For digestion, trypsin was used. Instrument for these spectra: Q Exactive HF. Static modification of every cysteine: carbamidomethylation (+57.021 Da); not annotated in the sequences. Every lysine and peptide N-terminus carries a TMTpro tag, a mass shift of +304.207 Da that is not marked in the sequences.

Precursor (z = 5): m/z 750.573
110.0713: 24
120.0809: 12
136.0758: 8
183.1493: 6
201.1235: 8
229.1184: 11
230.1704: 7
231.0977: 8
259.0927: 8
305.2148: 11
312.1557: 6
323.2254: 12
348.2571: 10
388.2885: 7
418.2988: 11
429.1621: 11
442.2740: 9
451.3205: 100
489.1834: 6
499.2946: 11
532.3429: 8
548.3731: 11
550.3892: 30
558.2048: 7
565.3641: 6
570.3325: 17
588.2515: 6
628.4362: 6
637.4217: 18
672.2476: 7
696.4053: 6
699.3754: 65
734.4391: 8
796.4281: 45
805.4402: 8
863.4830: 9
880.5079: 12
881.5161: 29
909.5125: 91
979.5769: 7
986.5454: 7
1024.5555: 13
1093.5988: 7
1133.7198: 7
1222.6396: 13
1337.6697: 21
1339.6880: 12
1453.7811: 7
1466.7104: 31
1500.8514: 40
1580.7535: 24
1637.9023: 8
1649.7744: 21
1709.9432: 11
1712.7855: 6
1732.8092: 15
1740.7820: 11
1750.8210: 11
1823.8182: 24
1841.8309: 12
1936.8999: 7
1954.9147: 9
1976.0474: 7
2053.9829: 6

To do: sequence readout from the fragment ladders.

The uncharged mass of the precursor at m/z 750.573 (5+) is 3747.829 Da.

Stepping through the y ions from the C-terminus, beginning from water plus a proton (19.018):
y1 451.3205: +432.3027 = K(+304.21)
y2 550.3892: +99.0687 = V
y3 637.4217: +87.0325 = S
y5 880.5079: +243.0862 = perhaps D + Q, or E + N, or G + W (order unknown)
y6 979.5769: +99.0690 = V
From the last y ion up to MH+: 2769.26 = a gap that this step does not resolve

b ladder from the N-terminus, baseline proton = 1.007:
b1 442.2740: +441.2667 = H with the terminal +304.21
b2 499.2946: +57.0206 = G
b3 570.3325: +71.0379 = A
b4 699.3754: +129.0429 = E
b5 796.4281: +97.0527 = P
b6 909.5125: +113.0844 = L/I
b8 1093.5988: +184.0863 = perhaps P + S (order unknown)
b9 1222.6396: +129.0408 = E
b10 1337.6697: +115.0301 = D
b11 1466.7104: +129.0407 = E
b12 1580.7535: +114.0431 = N
b13 1740.7820: +160.0285 = C(+57.02)
b14 1841.8309: +101.0489 = T
b15 1954.9147: +113.0838 = L/I
b16 2053.9829: +99.0682 = V

Between the cleavages of b 2053.9829 and y 979.5769, by the precursor mass: 716.28 = a gap that this step does not resolve

These singly charged ions give only part of the sequence: HGAEPL[184.0863 Da]EDENCTLV[716.28 Da]V[243.0862 Da]SVK. Any L could be I.

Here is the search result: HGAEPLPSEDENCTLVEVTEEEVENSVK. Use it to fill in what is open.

Gap 184.0863 -> PS (184.085)
Gap 716.28 -> EVTEEE (716.286)
Gap 243.0862 -> EN (243.086)
Calculated mass 3747.828 Da; observed 3747.829 Da.

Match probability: 0.99
Identified fragments: 451.3205 [y1]; 550.3892 [y2]; 637.4217 [y3]; 880.5079 [y5]; 979.5769 [y6]; 442.2740 [b1]; 499.2946 [b2]; 570.3325 [b3]; 699.3754 [b4]; 796.4281 [b5]; 909.5125 [b6]; 1093.5988 [b8]; 1222.6396 [b9]; 1337.6697 [b10]; 1466.7104 [b11]; 1580.7535 [b12]; 1740.7820 [b13]; 1841.8309 [b14]; 1954.9147 [b15]; 2053.9829 [b16]; 1649.7744 [b27 2+]; 734.4391 [y4-NH3]; 863.4830 [y5-NH3]; 1823.8182 [b14-H2O]; 1936.8999 [b15-H2O]; 881.5161 [a6]; 1712.7855 [a13]; 201.1235 [VT internal]; 229.1184 [VE internal]; 231.0977 [TE internal]; 259.0927 [EE internal]; 429.1621 [PSED internal]; 489.1834 [TEEE internal]; 558.2048 [PSEDE internal]; 672.2476 [PSEDEN internal]; 110.0713 [imm(H)]; 305.2148 [intact tag]